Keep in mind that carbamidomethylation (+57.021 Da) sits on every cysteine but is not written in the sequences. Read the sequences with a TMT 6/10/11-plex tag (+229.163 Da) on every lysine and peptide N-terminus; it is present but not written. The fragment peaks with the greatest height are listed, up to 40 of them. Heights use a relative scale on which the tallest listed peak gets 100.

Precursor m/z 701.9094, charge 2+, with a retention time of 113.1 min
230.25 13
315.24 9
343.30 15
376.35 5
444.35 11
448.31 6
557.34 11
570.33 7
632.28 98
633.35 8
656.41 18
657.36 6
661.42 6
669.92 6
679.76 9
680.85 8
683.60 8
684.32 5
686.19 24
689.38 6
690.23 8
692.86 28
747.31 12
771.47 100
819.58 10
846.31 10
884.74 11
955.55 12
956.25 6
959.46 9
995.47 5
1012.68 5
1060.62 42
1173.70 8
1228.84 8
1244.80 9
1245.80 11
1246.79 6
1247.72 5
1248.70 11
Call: LSLIDLAGSER [very high, 99%]
Calculated mass: 1401.8030 Da | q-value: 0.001
Peak labels: 448.31 [y4]; 632.28 [y6]; 747.31 [y7]; 1060.62 [y10]; 343.30 [b1]; 656.41 [b4]; 771.47 [b5]; 955.55 [b7]; 1012.68 [b8]; 1228.84 [b10]; 315.24 [a1]; 692.86 [parent-H2O^2+]; 633.35 [y6 13C]; 657.36 [b4 13C]

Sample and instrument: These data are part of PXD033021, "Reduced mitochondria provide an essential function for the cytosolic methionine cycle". Species of origin: Paratrimastix pyriformis. Sample conditions: material: cells; tmt channels: differential centrifugation subcellular fractions (LOPIT). Proteolysis was carried out with trypsin. How were the spectra acquired? On Orbitrap Fusion, using CID. Expect fragment mass errors of up to 0.5 m/z.